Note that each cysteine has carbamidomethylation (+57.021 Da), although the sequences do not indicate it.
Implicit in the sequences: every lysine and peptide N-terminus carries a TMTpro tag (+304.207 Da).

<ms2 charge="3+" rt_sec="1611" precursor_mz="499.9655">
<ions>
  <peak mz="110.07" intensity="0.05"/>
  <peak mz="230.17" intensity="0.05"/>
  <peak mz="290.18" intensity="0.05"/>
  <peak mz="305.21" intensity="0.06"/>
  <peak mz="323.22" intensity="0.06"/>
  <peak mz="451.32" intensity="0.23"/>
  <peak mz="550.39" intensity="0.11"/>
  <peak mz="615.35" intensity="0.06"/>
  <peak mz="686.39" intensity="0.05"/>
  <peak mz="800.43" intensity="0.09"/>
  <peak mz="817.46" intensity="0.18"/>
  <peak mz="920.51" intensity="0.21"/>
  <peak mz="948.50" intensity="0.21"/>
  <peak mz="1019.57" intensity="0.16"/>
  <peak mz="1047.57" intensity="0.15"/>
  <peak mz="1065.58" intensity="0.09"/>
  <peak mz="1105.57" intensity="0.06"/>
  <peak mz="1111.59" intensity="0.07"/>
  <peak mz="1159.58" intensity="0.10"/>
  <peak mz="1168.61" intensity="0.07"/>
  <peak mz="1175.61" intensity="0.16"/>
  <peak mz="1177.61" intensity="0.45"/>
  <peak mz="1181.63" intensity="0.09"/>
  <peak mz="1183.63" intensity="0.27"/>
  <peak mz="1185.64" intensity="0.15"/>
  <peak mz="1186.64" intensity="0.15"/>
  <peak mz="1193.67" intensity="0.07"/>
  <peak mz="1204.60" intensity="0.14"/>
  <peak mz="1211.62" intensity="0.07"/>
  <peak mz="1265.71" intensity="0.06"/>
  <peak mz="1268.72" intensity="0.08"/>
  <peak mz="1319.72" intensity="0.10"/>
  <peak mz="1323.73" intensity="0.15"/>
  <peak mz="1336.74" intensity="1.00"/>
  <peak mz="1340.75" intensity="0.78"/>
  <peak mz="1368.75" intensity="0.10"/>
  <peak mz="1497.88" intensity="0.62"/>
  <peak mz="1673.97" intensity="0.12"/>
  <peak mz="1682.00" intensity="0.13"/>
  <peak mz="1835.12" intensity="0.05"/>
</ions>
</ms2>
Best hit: RGNANMVK, probable
Modifications: only the fixed ones
Calculated mass: 1496.8743 Da
Precursor error: +0.3 ppm
Explained intensity: 31%
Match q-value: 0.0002
Measured neutral mass: 1496.875 Da
Interpreted peaks: 1497.88 [prec]; 451.32 [y1]; 948.50 [b6]; 920.51 [a6]; 817.46 [b5]; 1019.57 [a7]; 1047.57 [b7]; 550.39 [y2]; 800.43 [b5-NH3]; 305.21 [whole tag]; 615.35 [b3-NH3]; 686.39 [b4-NH3]

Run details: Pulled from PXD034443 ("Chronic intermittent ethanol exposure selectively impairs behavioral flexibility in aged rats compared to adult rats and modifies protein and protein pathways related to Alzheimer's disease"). The sample is from Rattus norvegicus. Enzymatic digestion was performed using trypsin. The measurements were made on Q Exactive HF.